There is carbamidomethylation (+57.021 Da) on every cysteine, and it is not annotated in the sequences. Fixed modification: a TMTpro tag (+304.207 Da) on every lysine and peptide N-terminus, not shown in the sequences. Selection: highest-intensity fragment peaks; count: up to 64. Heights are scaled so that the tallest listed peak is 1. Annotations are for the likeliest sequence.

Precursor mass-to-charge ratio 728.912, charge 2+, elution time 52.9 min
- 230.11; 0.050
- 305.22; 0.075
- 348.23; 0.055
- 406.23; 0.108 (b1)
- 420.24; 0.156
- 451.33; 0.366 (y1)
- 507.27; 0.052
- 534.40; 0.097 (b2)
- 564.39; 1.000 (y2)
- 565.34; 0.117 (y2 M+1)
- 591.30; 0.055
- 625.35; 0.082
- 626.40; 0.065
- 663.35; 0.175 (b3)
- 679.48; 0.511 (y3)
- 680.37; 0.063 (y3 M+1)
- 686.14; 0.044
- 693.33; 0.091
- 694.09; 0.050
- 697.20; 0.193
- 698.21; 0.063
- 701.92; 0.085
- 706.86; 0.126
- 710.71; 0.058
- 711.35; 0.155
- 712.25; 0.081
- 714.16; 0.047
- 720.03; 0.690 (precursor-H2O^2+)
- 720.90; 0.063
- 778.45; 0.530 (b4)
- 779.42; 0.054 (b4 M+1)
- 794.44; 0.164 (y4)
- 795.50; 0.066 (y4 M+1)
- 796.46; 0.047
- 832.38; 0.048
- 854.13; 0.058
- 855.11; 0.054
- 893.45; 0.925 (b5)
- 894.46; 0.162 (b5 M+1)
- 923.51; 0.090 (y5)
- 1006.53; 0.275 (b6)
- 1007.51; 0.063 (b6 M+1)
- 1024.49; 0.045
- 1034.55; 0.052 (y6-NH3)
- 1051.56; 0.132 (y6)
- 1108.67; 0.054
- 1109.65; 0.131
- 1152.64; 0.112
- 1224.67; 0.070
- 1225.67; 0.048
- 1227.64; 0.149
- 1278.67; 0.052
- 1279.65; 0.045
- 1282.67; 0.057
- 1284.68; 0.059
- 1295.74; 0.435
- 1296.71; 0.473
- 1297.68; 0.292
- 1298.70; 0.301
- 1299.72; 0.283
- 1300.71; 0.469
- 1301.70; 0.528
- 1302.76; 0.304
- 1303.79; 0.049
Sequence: TQEDDLK
Est. probability: 99%
Modifications: only the fixed ones
Formula: C50[13C]14H107N11[15N]4O22
Calculated monoisotopic mass: 1455.8066 Da
Matched intensity: 49%
Protein: Transmembrane protein 87A (Predicted) (Tmem87a, A6HPI7)
Species: Rattus norvegicus
Neutral mass: 1455.809 Da

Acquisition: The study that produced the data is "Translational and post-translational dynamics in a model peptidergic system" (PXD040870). The sample analysed here came from Rattus norvegicus. Sample details: strain: Sprague Dawley; material: supraoptic nucleus (neuronal cell bodies); group: treatments mixed within TMT plex: control and 48 h water deprivation; fraction: 12. The protease here was trypsin. These are CID spectra acquired on Orbitrap Fusion Lumos. MS2 resolution: low (0.5 m/z tolerance).